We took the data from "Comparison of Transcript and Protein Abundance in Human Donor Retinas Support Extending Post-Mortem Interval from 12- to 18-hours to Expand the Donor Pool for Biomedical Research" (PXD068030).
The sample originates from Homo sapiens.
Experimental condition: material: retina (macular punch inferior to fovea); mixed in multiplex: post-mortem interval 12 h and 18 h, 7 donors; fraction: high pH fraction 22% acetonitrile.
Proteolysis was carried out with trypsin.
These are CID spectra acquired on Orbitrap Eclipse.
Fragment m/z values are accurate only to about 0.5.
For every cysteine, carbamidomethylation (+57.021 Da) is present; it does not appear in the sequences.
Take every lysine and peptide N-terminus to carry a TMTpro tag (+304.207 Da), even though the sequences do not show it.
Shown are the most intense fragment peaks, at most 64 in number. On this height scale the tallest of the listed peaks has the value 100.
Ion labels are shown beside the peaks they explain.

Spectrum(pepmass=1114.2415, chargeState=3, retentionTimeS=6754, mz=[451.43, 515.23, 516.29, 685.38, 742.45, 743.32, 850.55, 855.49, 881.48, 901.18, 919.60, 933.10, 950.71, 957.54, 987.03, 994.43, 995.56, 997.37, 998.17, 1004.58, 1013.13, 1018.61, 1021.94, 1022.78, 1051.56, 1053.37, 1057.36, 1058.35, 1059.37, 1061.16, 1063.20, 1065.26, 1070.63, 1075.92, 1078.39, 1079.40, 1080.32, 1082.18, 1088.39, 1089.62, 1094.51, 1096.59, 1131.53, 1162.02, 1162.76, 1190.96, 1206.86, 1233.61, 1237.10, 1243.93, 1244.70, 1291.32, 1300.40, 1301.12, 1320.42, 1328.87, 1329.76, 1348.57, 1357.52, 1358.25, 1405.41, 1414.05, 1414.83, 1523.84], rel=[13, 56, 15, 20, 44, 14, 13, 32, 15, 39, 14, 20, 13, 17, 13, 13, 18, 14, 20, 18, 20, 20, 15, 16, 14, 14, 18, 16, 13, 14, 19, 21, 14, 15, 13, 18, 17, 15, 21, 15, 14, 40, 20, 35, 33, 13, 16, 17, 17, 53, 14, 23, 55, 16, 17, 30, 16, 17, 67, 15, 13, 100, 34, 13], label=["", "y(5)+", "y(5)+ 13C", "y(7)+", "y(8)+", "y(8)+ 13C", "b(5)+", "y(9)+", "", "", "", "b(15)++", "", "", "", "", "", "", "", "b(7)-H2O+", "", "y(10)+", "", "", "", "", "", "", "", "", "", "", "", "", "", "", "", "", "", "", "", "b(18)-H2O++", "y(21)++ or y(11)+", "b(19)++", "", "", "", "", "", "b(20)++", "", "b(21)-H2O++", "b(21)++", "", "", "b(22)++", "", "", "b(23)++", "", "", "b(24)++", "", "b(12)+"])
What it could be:
1) STPFLATGDSEILDLESELYLGGLPEGGR (0.90)
Modifications: only the fixed ones; Formula: C142[13C]7H235N33[15N]2O51; Mass error: -0.6 ppm; Cleavages seen: 9 of 28; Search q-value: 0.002; Residues the ladder does not order: S1-L5, A6-I12, L13-L15, E16-L19, P25-R29